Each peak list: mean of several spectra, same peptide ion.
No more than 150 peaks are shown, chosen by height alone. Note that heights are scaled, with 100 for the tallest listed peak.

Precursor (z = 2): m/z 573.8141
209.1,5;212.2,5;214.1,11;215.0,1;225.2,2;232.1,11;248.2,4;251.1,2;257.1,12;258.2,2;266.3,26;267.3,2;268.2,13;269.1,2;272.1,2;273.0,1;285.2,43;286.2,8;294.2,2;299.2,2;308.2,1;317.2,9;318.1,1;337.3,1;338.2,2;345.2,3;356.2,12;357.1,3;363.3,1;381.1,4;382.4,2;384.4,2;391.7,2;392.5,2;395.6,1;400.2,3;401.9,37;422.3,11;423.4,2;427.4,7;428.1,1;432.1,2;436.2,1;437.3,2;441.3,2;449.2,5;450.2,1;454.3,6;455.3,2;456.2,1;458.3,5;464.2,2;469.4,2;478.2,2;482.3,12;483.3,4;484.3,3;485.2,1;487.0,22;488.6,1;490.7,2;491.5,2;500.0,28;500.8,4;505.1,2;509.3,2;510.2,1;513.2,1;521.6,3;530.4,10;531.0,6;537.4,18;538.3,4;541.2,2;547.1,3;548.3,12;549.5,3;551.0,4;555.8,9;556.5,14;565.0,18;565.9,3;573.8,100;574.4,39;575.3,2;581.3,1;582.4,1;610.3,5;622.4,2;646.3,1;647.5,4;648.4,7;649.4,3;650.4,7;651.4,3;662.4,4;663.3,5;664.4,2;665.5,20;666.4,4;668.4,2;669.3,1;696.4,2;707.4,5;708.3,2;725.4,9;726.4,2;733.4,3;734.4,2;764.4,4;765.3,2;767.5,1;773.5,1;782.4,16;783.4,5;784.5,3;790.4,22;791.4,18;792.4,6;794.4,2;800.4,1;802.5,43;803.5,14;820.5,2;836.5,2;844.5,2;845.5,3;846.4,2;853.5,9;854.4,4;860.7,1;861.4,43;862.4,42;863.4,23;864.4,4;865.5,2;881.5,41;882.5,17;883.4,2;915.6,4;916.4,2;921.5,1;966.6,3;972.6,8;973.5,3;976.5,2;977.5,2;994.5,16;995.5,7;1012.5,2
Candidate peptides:
1) SSGIHQDGVL[Label:13C(6)]K [high]
Mods: a heavy SILAC label on L10
Matched intensity: 40%
Bond coverage: 9 of 10
Source protein: 2-isopropylmalate synthase (leuA, P09151)
Residues: 296-306
Organism: Escherichia coli
Order not fixed by the main ion series: L10-K11
Identified fragments: 214.1 (b3-H2O); 232.1 (b3); 248.2 (y2-H2O); 266.3 (y2); 317.2 (a4); 345.2 (b4); 401.9 (y7++); 422.3 (y4); 423.4 (y4 iso1); 454.3 (a5); 458.3 (y8++); 464.2 (b5-H2O); 482.3 (b5); 483.3 (b5 iso1); 487.0 (y9++); 530.4 (y10++); 537.4 (y5); 538.3 (y5 iso1); 565.0 (precursor-H2O++); 610.3 (b6); 647.5 (y6-H2O); 648.4 (y6-NH3); 649.4 (y6-NH3 iso1); 665.5 (y6); 666.4 (y6 iso1); 707.4 (b7-H2O); 725.4 (b7); 726.4 (b7 iso1); 764.4 (b8-H2O); 765.3 (b8-H2O iso1); 782.4 (b8); 783.4 (b8 iso1); 802.5 (y7); 803.5 (y7 iso1); 853.5 (a9); 881.5 (b9); 882.5 (b9 iso1); 915.6 (y8); 916.4 (y8 iso1); 972.6 (y9); 973.5 (y9 iso1)

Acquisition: Origin (species): Escherichia coli. Note that fragmentation was by HCD. Expect fragment mass errors of up to 0.5 m/z.